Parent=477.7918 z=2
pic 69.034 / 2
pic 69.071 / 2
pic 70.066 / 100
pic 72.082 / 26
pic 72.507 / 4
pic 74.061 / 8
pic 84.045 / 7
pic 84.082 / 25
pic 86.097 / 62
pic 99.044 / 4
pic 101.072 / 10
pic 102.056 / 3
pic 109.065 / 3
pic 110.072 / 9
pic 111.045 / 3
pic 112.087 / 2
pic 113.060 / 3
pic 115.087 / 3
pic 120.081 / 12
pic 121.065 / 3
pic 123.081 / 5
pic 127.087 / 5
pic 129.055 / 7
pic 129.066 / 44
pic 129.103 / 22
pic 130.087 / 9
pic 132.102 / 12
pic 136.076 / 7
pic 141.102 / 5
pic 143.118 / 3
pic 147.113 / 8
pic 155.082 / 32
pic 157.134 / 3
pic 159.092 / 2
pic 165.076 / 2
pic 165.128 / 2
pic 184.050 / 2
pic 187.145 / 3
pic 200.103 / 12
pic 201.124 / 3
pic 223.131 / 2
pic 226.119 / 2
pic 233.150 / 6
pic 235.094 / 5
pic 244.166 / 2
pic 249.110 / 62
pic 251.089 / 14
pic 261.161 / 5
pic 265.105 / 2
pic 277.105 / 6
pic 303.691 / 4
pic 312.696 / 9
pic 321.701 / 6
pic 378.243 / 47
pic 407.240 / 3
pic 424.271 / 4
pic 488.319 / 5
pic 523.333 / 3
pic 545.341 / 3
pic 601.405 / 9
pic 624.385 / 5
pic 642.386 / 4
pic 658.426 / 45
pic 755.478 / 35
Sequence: AGAPGIRVTL 0.99
Modifications: none; Monoisotopic mass: 953.5658 Da; Matched intensity: 62%; Protein: 50S ribosomal protein L30 (rpmD, A0A0K2GAL7); Location: 12-21; Taxon: Nitrospira moscoviensis; Cleavage: one end was not made by the enzyme; Order taken from the database: A1-G2, R7-V8
Ion assignments:
Imm-P 70.066
Imm-V 72.082
Imm-T 74.061
Imm-L/I 86.097
a2 101.072
Imm-R-NH3 112.087
internal PG-CO 127.087
b2 129.066
y1 132.102
internal PG 155.082
b3 200.103
internal VT 201.124
internal GAP 226.119
y2 233.150
y7++ 378.243
internal PGIR 424.271
y4 488.319
internal PGIRV 523.333
y5 601.405
internal PGIRVT 624.385
y6 658.426
y7 755.478

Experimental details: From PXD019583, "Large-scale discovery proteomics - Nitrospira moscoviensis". The sample was prepared from Nitrospira moscoviensis. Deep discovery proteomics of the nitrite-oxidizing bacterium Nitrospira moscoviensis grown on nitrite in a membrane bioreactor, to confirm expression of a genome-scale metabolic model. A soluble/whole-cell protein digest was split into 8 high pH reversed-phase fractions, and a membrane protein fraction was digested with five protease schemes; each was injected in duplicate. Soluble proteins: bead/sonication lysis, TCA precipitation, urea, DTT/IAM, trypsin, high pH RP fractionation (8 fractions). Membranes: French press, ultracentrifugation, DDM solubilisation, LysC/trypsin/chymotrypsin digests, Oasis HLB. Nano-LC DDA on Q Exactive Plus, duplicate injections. Experimental condition: strain: M-1; genome: NZ_CP011801.1; material: cells; medium: NOB mineral salts medium with nitrite; setting: membrane bioreactor, steady state; extract: membrane protein fraction (DDM solubilised). Proteolysis: trypsin.